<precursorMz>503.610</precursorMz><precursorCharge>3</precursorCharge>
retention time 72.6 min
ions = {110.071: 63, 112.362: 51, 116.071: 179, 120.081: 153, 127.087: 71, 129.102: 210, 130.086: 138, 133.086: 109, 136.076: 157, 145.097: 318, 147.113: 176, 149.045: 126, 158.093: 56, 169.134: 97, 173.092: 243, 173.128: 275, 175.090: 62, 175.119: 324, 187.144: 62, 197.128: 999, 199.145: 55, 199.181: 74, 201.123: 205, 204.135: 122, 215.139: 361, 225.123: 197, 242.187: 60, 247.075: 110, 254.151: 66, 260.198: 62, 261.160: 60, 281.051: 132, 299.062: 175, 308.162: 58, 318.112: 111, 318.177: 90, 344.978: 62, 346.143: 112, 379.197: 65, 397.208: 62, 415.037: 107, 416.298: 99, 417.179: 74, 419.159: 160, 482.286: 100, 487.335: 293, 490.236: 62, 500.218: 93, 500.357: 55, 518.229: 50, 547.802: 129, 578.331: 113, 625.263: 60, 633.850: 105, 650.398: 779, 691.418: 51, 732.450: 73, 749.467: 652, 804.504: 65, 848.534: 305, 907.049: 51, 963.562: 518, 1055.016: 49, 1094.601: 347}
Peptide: (+42.01)-TVTAMDVVYALKR
Conf.: high, 99%
Elemental formula: C67H113N17O20S; Share of listed intensity explained: 61%; Source protein: Histone H4 (H4C1, P62805); Precursor neutral mass: 1507.808 Da; Order not shown by the fragments: T1-V2, T3-A4, L11-K12
Peak assignments: 175.119 is y1; 416.298 is y3; 487.335 is y4; 650.398 is y5; 749.467 is y6; 848.534 is y7; 963.562 is y8; 482.286 is y8^2; 1094.601 is y9; 547.802 is y9^2; 633.850 is y11^2; 158.093 is y1-NH3; 225.123 is b2-H2O; 397.208 is b4-H2O; 116.071 is a1; 215.139 is a2; 145.097 is int. TA-CO; 173.092 is int. TA; 173.128 is int. VT-CO; 199.145 is int. VV; 201.123 is int. VT; 242.187 is int. LK; 247.075 is int. MD; 318.112 is int. AMD; 346.143 is int. MDV; 417.179 is int. AMDV; 419.159 is int. TAMD; 136.076 is imm Y

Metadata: The sample analysed here came from Homo sapiens. The sample: clinical group: histologically normal; time: adult; material: natural killer cells; extract: SDS-PAGE gel protein fractionation; method: gel fractionation, LTQ Orbitrap Elite; fraction: 24. Proteolysis was carried out with trypsin. Dissociation method: HCD.